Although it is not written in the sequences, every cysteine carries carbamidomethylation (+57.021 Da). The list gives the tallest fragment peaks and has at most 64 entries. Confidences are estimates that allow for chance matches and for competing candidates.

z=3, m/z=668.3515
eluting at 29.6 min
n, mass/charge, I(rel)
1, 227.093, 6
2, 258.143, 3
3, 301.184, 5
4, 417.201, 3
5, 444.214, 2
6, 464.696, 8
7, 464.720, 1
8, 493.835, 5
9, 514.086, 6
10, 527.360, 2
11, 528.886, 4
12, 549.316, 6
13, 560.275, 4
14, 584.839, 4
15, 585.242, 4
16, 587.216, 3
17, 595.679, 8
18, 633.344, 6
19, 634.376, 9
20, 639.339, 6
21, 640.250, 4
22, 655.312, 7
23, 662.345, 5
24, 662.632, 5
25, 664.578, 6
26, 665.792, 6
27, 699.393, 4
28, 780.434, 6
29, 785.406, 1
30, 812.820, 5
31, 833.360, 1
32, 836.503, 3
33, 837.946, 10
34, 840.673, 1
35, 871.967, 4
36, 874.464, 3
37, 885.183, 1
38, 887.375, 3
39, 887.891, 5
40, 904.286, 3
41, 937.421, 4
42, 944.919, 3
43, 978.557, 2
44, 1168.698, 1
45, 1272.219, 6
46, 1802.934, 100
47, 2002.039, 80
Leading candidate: SIGADYEVADGERLPLAVK
Probability: 0.90
Other candidates: -
Theoretical neutral mass: 2002.0371 Da
Error: -2.2 ppm
Order taken from the database: S1-I2, Y6-E7, D10-L14, P15-K19
Ion assignments: b3 = 258.14 | b5 = 444.21 | y5 = 527.36 | y10^2 = 549.32 | y11^2 = 584.84 | y12^2 = 634.38 | parent-H2O^3 = 662.35 | y14^2 = 780.43 | y15^2 = 837.95 | y11 = 1168.70 | y17 = 1802.93

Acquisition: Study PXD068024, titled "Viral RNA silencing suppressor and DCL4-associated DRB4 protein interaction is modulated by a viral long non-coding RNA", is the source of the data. The origin of the sample is Nicotiana benthamiana. Proteins were proteolysed with trypsin.